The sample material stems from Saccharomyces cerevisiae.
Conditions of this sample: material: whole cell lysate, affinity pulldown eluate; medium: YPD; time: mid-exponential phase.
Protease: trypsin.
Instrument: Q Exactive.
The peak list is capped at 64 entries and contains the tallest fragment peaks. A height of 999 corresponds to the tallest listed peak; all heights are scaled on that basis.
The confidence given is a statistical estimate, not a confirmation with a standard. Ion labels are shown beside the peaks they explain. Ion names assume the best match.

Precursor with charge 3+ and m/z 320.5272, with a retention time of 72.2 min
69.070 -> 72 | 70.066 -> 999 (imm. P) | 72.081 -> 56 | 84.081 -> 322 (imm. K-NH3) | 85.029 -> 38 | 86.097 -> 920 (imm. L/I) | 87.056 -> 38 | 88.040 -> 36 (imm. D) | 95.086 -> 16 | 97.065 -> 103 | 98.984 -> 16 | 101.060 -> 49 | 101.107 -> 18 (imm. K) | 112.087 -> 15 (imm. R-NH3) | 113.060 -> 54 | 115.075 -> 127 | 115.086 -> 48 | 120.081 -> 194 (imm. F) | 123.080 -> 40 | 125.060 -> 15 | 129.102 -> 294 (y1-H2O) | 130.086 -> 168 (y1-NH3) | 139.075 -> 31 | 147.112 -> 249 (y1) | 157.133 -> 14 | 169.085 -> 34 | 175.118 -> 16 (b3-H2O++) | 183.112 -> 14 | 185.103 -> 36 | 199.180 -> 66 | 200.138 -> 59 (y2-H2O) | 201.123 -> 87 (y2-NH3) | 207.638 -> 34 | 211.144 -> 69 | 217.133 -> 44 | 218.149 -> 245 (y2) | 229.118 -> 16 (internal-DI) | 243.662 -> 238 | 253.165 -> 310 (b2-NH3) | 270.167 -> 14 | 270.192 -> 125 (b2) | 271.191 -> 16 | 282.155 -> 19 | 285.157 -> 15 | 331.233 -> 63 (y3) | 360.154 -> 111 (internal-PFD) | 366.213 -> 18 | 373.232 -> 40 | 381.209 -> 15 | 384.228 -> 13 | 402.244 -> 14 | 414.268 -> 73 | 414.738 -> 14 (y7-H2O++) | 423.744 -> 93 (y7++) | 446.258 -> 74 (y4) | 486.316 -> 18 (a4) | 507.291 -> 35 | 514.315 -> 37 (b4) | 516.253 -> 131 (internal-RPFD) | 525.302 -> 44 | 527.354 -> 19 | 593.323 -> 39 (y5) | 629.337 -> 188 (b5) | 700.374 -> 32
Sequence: IRPFDIAK
Confidence in the match: secure, 99%
Could also be: none close
Modifications: none; Chemical formula: C45H74N12O11; Error: -0.2 ppm; Explained intensity: 75%; Backbone bonds with an ion: 7 of 7; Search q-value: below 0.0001; Protein: Mitochondrial import inner membrane translocase subunit TIM54 (TIM54, P47045); Protein positions: 415-422; Organism: Saccharomyces cerevisiae